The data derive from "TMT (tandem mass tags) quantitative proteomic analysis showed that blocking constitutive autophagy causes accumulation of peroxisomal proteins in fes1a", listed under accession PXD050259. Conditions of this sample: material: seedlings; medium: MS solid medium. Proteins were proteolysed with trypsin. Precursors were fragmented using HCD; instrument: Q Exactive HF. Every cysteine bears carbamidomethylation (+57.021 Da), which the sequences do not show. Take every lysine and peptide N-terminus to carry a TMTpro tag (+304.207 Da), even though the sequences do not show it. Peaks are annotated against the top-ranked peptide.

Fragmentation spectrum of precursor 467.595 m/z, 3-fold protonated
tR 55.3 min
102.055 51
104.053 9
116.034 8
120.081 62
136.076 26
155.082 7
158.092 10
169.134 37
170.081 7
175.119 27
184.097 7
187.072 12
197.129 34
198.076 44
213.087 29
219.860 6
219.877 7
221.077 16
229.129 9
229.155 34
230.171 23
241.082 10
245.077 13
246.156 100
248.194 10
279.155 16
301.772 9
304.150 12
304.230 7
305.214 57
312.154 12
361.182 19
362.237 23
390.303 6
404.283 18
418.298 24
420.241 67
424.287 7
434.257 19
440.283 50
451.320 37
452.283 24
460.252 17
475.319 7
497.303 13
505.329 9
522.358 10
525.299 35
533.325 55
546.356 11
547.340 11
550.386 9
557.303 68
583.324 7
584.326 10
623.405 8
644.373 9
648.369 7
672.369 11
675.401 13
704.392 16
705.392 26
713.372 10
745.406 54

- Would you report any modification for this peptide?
  No, there is none to report.

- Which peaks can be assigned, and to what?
  158.092 (y1-NH3), 175.119 (y1), 229.129 (y2-NH3), 246.156 (y2), 279.155 (y5^2), 305.214 (whole tag), 312.154 (int(PDV)), 361.182 (y3), 420.241 (b1), 460.252 (y4), 505.329 (a2), 533.325 (b2), 557.303 (y5), 745.406 (b4)

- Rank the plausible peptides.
  DLPDVPVDAR 0.99